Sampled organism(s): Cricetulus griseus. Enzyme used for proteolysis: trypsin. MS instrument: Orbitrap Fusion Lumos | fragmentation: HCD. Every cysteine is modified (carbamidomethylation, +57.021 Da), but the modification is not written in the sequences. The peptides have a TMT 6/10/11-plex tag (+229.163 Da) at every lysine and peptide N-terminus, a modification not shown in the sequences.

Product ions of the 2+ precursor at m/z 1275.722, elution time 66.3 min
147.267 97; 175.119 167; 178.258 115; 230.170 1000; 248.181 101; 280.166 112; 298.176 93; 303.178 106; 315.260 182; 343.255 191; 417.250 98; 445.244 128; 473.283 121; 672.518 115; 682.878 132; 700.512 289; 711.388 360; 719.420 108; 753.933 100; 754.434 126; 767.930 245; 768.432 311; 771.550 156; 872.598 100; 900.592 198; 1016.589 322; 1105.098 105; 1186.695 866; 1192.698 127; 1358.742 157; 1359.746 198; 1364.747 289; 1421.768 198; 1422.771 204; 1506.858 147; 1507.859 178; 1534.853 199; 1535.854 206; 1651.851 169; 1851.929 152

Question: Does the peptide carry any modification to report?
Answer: Nope.

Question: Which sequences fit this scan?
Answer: IKAEYEGDGIPTVFVAVAGR
How sure: very strong, 99%

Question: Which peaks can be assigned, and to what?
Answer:
ion	m/z
cleaved tag	230.170
y12	1186.695
y10	1016.589
b10++ 13C	768.432
b8	1364.747
b2	700.512
b10++	767.930
b10 13C	1535.854
b9 13C	1422.771
b10	1534.853
y14 13C	1359.746
b4	900.592
b9	1421.768
b1	343.255
a1	315.260
a10 13C	1507.859
y1	175.119
y14	1358.742
b3	771.550
a10	1506.858
int PTVF	445.244
b6	1192.698
y5	473.283
a2	672.518
int PTV-H2O	280.166
y7	719.420
y3	303.178
a4	872.598
int VFVA	417.250
int PTV	298.176

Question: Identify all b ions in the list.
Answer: b1, b2, b3, b4, b6, b8, b9 and b10.

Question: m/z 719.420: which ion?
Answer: The ion y7 accounts for m/z 719.420: the last 7 residues (FVAVAGR), charge 1+.

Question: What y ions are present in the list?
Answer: y1, y3, y5, y7, y10, y12 and y14.

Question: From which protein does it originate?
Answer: Bifunctional phosphoribosylaminoimidazole carboxylase/phosphoribosylaminoimidazole succinocarboxamide synthetase (Paics, A0A9J7F414), residues 355 to 374 (not unique: other genes encoding it, 3).